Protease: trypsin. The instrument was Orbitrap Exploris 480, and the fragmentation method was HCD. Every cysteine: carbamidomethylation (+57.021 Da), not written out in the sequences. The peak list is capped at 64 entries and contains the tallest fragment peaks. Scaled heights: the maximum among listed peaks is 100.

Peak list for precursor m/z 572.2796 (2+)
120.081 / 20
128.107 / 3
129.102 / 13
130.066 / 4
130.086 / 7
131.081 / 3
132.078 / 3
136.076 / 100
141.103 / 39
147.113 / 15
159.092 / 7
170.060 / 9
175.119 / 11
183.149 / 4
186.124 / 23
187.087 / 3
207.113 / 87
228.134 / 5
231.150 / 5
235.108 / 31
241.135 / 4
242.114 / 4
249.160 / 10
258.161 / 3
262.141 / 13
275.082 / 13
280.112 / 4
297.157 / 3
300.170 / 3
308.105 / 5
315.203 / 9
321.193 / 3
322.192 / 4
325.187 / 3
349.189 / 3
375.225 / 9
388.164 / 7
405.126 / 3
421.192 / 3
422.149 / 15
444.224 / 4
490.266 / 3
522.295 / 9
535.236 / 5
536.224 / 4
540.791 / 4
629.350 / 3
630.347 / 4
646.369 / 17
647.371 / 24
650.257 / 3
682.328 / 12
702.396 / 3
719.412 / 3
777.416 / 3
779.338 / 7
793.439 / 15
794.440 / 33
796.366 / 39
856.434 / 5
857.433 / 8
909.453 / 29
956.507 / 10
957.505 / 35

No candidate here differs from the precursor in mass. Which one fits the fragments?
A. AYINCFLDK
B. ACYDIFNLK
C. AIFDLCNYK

Best fit: A
Match counts for b and y ions: 8 for A, 1 for B and 1 for C.

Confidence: almost certain
Peak identities: 147.113 y1, 262.141 y2, 375.225 y3, 522.295 y4, 682.328 y5, 796.366 y6, 909.453 y7, 235.108 b2, 129.102 y1-H2O, 130.086 y1-NH3, 779.338 y6-NH3, 444.224 b4-H2O, 207.113 a2, 228.134 internal IN, 275.082 internal NC, 280.112 internal CF-CO, 308.105 internal CF, 388.164 internal INC, 421.192 internal CFL, 422.149 internal NCF, 535.236 internal INCF, 120.081 imm(F), 136.076 imm(Y)